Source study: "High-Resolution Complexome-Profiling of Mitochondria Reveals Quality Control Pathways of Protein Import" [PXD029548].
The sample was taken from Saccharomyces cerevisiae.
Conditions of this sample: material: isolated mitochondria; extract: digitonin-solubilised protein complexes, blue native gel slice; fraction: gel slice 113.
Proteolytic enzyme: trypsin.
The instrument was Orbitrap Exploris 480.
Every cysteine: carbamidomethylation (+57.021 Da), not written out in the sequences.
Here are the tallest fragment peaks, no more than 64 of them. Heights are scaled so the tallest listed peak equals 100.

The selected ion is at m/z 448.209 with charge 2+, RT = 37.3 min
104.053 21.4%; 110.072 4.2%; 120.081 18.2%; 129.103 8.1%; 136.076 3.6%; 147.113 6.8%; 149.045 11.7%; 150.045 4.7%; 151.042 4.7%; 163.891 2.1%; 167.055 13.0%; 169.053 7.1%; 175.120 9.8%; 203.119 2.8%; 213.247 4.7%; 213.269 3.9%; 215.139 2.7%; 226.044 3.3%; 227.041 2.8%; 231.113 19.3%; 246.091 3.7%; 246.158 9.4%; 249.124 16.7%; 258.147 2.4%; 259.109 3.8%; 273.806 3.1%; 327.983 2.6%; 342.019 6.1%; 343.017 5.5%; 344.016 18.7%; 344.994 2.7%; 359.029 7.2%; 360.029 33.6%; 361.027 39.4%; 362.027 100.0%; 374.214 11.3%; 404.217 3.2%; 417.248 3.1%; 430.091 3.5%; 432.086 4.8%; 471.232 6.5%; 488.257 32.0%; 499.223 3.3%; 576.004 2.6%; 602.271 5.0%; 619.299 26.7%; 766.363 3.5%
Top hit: EFMNQAR
Estimated confidence: very high
Runners-up: -
Share of listed intensity explained: 32%
Bonds covered: 6 of 6
Organism: Saccharomyces cerevisiae
Observed mass: 894.403 Da
Residues the ladder does not order: none
Marked peaks: y4 488.257, y5 619.299, imm(M) 104.053, imm(F) 120.081, a2 249.124, y3 374.214, y1 175.120, y2 246.158, y4-NH3 471.232, y5-NH3 602.271, b2-H2O 259.109, y6 766.363